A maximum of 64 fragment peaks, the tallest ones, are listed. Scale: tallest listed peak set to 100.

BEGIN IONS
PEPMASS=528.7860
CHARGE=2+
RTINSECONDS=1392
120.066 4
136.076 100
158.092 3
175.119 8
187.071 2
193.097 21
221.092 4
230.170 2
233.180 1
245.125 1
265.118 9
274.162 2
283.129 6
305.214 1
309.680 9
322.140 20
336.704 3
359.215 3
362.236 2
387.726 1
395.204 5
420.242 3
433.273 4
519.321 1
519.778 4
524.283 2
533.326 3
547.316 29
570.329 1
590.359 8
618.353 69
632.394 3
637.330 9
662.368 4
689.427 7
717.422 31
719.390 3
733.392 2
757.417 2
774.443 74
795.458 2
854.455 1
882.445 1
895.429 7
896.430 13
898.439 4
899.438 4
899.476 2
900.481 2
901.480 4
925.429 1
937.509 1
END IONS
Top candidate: (+304.21)-GANAVGYT
Confidence: firm, 99%
Alternative assignments: -
Modifications: a TMTpro tag on the N-terminus | Measured neutral mass: 1055.557 Da | Termini: one end was not made by the enzyme
Fragment annotation:
mz,ion
136.08,imm. Y
774.44,b6
618.35,b4
717.42,b5
547.32,b3
193.10,internal GY-CO
322.14,y3-H2O
265.12,y2-H2O
590.36,a4
689.43,a5
283.13,y2
221.09,internal GY
433.27,b2
519.78,p-H2O^2+
120.07,y1
362.24,b1
757.42,b6-NH3
937.51,b7
519.32,a3
305.21,tag ion

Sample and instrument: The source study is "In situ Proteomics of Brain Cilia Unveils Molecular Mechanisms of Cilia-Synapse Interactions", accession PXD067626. Species: Mus musculus. Sample details: extract: streptavidin-enriched biotinylated proteins; fraction: fraction 3. Digestion: trypsin. Peptide fragmentation: HCD.